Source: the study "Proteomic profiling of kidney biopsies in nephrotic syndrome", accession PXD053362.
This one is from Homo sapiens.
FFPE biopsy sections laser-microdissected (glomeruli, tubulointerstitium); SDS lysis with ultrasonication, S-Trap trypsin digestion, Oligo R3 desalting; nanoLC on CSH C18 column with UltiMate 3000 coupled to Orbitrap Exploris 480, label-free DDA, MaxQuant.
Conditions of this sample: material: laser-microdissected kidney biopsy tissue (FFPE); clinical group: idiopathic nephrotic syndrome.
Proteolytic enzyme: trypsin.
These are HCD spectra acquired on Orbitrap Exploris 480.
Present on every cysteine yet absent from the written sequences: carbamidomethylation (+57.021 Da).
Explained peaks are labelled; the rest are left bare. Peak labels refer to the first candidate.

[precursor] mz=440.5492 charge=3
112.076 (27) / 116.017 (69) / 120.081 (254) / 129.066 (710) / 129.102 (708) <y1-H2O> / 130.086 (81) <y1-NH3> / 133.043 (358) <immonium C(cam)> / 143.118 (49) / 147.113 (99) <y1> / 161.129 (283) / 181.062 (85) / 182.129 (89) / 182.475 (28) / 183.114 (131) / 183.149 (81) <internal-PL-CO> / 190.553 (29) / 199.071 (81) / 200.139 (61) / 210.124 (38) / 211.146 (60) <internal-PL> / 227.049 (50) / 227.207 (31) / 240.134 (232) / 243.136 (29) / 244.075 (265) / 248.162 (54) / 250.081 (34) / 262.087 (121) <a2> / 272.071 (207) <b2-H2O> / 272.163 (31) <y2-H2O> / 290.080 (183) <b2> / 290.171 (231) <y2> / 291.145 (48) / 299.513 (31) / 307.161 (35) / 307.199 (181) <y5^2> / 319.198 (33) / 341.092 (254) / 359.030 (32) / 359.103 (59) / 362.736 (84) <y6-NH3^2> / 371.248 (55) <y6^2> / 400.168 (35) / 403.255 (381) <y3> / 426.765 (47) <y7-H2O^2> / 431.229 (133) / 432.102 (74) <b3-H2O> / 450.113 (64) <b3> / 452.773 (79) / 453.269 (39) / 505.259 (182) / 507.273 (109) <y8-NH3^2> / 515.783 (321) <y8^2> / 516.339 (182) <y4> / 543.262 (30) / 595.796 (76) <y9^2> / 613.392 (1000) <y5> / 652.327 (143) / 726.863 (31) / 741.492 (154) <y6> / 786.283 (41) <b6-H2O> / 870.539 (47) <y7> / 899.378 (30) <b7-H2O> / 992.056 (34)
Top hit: ECCEKPLLE[Methyl]K - 90%
Chemical formula: C55H94N14O19S2
Theoretical neutral mass: 1318.6261 Da
Mass error: -0.3 ppm
Explained intensity: 57%
Protein match: Albumin (ALB, P02768)
Protein positions: 301-310
Organism: Homo sapiens
Precursor neutral mass: 1318.626 Da